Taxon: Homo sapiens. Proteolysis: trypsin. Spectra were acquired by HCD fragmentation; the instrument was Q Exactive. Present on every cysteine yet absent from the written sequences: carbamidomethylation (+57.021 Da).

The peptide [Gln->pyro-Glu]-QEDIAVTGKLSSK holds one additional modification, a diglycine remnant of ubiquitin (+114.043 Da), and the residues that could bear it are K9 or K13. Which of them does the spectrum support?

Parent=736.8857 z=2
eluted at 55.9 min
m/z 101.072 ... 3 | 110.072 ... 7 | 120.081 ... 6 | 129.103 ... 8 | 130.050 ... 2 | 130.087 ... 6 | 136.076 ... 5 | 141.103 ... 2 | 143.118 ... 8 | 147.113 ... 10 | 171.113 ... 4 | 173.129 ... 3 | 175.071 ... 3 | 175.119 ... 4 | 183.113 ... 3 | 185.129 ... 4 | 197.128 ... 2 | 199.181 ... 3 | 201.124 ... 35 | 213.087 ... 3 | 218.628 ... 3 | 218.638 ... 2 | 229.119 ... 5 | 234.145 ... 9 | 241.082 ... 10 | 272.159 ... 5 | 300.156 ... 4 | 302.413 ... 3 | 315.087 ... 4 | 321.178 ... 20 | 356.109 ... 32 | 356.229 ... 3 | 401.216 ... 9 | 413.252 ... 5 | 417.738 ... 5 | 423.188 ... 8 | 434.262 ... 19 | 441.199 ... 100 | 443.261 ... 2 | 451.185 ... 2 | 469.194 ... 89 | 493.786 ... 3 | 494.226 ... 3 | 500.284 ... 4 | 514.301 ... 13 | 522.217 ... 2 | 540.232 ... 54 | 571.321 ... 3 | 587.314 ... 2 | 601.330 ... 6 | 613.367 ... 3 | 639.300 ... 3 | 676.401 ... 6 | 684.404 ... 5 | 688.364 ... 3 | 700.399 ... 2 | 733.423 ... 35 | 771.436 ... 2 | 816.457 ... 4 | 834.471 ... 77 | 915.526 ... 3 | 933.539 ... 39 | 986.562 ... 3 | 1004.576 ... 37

The site is K9: [Gln->pyro-Glu]-QEDIAVTGK[GG]LSSK. Agreement with y1 at 147.113, y3 at 321.178 and y4 at 434.262 is found for K9 but not for K13.

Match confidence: very strong
Matched peaks: y1 at 147.113, y2 at 234.145, y3 at 321.178, y4 at 434.262, y5 at 676.401, y6 at 733.423, y7 at 834.471, y7^2 at 417.738, y8 at 933.539, y9 at 1004.576, b2 at 241.082, b3 at 356.109, b4 at 469.194, b5 at 540.232, b6 at 639.300, y1-H2O at 129.103, y1-NH3 at 130.087, y7-H2O at 816.457, y8-H2O at 915.526, y9-H2O at 986.562, y9-H2O^2 at 493.786, b4-H2O at 451.185, b5-H2O at 522.217, a2 at 213.087, a4 at 441.199, int AV-CO at 143.118, int AV at 171.113, int VT-CO at 173.129, int SS at 175.071, int VT-H2O at 183.113, int IA at 185.129, int VT at 201.124, int DI at 229.119, int AVT at 272.159, int DIA at 300.156, int K[GG]L at 356.229, int TGK[GG] at 401.216, int GK[GG]L at 413.252, int K[GG]LS at 443.261, int VTGK[GG] at 500.284, int TGK[GG]L at 514.301, immonium Q at 101.072